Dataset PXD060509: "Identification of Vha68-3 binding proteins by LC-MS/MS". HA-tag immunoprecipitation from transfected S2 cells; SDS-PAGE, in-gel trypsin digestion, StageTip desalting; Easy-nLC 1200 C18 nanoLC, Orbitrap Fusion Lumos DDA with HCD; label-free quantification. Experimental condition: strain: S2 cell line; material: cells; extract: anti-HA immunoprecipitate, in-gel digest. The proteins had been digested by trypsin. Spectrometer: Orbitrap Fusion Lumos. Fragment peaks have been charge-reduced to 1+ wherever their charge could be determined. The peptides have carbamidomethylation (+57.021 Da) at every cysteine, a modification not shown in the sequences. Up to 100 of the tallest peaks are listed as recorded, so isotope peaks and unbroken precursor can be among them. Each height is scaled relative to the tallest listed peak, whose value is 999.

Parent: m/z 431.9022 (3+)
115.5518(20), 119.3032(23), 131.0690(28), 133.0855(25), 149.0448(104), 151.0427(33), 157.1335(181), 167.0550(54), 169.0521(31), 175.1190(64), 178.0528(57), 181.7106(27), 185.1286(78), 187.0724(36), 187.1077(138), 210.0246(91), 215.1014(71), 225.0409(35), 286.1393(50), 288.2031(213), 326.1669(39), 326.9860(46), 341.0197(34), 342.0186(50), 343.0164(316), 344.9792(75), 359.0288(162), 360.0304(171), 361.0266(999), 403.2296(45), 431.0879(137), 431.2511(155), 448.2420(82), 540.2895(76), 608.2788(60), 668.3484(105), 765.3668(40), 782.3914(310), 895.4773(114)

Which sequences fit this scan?
LADVLNQHDLR
Chance of being right: 99%
Other possibilities: -

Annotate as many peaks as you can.
782.3914 y6
288.2031 y2
157.1335 a2
895.4773 y7
668.3484 y5
448.2420 y7 2+
185.1286 b2
540.2895 y4
175.1190 y1
286.1393 internal-ADV
403.2296 y3
765.3668 y6-NH3
326.1669 y5-NH3 2+

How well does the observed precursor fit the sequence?
The calculated value is m/z 431.9018, and the resulting error is +0.8 ppm.

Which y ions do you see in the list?
y1, y2, y3, y4, y5, y6 and y7.

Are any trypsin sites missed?
Zero.